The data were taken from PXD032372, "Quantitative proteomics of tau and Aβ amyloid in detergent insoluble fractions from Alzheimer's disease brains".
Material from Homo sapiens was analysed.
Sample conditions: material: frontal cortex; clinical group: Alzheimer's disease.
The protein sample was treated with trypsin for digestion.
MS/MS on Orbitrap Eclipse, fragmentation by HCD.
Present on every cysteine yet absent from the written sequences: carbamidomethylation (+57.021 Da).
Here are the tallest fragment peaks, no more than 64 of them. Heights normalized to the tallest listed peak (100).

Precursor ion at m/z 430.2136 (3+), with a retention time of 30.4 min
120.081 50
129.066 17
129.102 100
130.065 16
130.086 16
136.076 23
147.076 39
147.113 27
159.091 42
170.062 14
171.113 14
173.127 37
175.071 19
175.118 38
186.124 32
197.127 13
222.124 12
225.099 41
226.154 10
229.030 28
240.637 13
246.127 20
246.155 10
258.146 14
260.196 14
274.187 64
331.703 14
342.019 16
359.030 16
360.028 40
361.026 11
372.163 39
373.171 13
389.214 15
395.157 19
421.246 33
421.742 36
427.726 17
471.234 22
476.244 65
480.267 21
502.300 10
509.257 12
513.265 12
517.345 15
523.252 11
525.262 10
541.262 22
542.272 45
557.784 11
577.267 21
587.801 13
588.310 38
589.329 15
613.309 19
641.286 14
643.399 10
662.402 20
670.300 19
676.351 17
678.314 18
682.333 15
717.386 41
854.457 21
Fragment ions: 274.19 y2; 717.39 y6; 147.08 a2; 175.12 y1; 136.08 immonium Y; 175.07 b2; 427.73 y7++; 389.21 y3; 509.26 y8++; 557.78 y9++; 502.30 y4
Best match: SSPYHSQLDVR (very high, 99%)
Molecular formula: C55H85N17O19
Error: -1.4 ppm
Explained intensity: 19%
Bond coverage: 8 of 10
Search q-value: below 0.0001
From protein: Actin-binding LIM protein 3 (ABLIM3, O94929)
Protein's organism: Homo sapiens
Observed mass: 1287.619 Da
Order not fixed by the main ion series: S6-Q7
Another precursor seems to contribute: KPAEDEWGKTPDAM(+15.99)K, 4+, precursor 430.46. Ions: 147.11 y1; 226.15 b2; 541.26 b5; 577.27 y5; 670.30 b6; 678.31 y6